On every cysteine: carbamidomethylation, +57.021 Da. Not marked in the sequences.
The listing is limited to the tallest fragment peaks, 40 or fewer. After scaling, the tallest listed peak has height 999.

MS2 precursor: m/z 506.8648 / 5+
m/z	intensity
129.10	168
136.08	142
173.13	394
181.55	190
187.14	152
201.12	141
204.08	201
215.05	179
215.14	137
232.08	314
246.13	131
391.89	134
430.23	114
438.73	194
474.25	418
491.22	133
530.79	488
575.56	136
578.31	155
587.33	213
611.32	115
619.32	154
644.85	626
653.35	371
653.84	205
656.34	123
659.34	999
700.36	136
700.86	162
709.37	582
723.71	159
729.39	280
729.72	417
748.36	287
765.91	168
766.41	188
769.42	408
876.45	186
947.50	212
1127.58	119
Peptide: ACLERIQELEDLLAKEKDNSR, probability 0.99
Molecular formula: C105H180N32O38S | Calculated mass: 2529.2857 Da | Precursor mass error: +0.8 ppm | Bonds covered: 12 of 20 | Organism: Homo sapiens | Neutral mass: 2529.288 Da | Stretches of unproven order: A1-C2, E4-E8, D18-R21
Matched peaks: 204.08: a2; 232.08: b2; 391.89: y10^3; 430.23: y11^3; 438.73: y7^2; 474.25: y8^2; 491.22: y4; 530.79: y9^2; 587.33: y10^2; 619.32: y5; 644.85: y11^2; 700.36: y12-H2O^2; 700.86: y12-H2O^2 iso1; 709.37: y12^2; 729.39: y18^3; 729.72: y18^3 iso1; 748.36: y6; 765.91: y13^2; 766.41: y13^2 iso1; 876.45: y7; 947.50: y8

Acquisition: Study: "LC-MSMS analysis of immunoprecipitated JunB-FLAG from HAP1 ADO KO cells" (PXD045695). Sample origin: Homo sapiens. Experimental condition: strain: HAP1; material: cells; genotype: ADO knockout, transfected with JUNB-FLAG plasmid; health: chronic myelogenous leukemia derived cell line; treatment: non-targeting control siRNA; dose: 25 nM siRNA; medium: IMDM; extract: JUNB-FLAG immunoprecipitation (Flag-Trap), Arg-C digest. The instrument was Orbitrap Eclipse, and the fragmentation method was HCD.